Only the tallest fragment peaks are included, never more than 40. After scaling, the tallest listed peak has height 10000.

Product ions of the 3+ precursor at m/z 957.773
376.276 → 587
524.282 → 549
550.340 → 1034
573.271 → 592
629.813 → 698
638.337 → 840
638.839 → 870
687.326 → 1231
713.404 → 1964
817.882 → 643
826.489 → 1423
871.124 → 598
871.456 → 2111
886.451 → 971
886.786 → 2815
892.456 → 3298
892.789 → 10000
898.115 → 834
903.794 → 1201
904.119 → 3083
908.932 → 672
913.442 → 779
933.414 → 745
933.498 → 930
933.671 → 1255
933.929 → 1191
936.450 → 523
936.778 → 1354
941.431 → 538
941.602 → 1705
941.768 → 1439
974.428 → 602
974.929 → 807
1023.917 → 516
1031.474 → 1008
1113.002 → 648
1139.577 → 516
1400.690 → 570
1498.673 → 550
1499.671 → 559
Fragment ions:
* 713.404 = y4
* 826.489 = y5
* 687.326 = b7(2+)
* 550.340 = y3
* 638.839 = b7-H3PO4(2+) isotope
* 638.337 = b7-H3PO4(2+)
* 974.929 = b12-H3PO4(2+) isotope
* 629.813 = b6(2+)
* 817.882 = b9(2+)
* 974.428 = b12-H3PO4(2+)
* 573.271 = b5(2+)
* 376.276 = y1
* 1400.690 = y10-H3PO4
* 1499.671 = y10 isotope
* 1498.673 = y10
* 524.282 = b5-H3PO4(2+)
* 1139.577 = y8-H3PO4
Potential peptides:
1. (+229.16)-EK(+229.16)M(+15.99)S(+79.97)DIDFNS(+79.97)EDIYSSK(+229.16) | 99%
Mods: a TMT 6/10/11-plex tag on the N-terminus, a TMT 6/10/11-plex tag on K2, oxidation on M3, phosphorylation on S4, phosphorylation on S10 and a TMT 6/10/11-plex tag on K17
Matched intensity: 27%
Backbone bonds with an ion: 8 of 16
Order not fixed by the main ion series: E1-D5, F8-N9, S10-D12

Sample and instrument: The sample material stems from Plasmodium falciparum 3D7. Conditions of this sample: strain: 3D7 DiCre PP7-HA:loxP; material: schizonts (saponin-lysed parasite pellet); medium: RPMI 1640 with Albumax II in human erythrocytes; extract: SMOAC phosphopeptide enrichment, basic reversed-phase fractionation; tmt channels: vehicle (DMSO) vs rapamycin-induced PP7 disruption, 5 each; fraction: fraction 4. The digestion used trypsin. MS instrument: Orbitrap Eclipse | fragmentation: CID.